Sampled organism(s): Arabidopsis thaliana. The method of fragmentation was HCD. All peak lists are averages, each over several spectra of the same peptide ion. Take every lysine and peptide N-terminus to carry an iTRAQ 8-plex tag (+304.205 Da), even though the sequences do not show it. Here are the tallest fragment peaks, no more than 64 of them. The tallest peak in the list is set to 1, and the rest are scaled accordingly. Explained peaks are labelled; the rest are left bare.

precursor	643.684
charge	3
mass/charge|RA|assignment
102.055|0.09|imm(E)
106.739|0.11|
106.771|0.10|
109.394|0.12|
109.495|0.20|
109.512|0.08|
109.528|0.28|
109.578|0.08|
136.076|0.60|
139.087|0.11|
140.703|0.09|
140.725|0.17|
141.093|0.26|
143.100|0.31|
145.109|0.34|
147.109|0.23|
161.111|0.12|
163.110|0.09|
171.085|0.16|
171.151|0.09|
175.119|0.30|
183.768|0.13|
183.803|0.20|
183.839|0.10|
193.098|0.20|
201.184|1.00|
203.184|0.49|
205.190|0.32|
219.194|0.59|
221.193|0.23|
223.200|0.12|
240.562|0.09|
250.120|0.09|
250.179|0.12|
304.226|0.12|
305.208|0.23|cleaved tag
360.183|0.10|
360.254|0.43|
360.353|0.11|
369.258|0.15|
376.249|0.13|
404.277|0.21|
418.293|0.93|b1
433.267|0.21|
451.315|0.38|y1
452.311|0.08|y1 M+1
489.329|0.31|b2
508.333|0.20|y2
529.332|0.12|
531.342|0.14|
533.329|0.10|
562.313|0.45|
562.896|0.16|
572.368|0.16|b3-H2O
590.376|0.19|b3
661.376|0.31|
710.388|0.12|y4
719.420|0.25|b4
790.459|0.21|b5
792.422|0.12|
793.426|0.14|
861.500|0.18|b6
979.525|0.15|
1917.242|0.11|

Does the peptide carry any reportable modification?
No, there is none to report.

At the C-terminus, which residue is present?
Lysine, K.

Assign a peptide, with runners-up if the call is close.
1. LATEAAESAASDGK	confident

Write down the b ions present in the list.
b1, b2, b3, b4, b5 and b6.

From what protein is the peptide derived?
Alanine--tRNA ligase (ALATS, P36428), residues 880 to 893.

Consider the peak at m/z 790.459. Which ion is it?
m/z 790.459, ion b5, the first 5 residues (LATEA), charge 1+.

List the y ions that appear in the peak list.
y1, y2 and y4.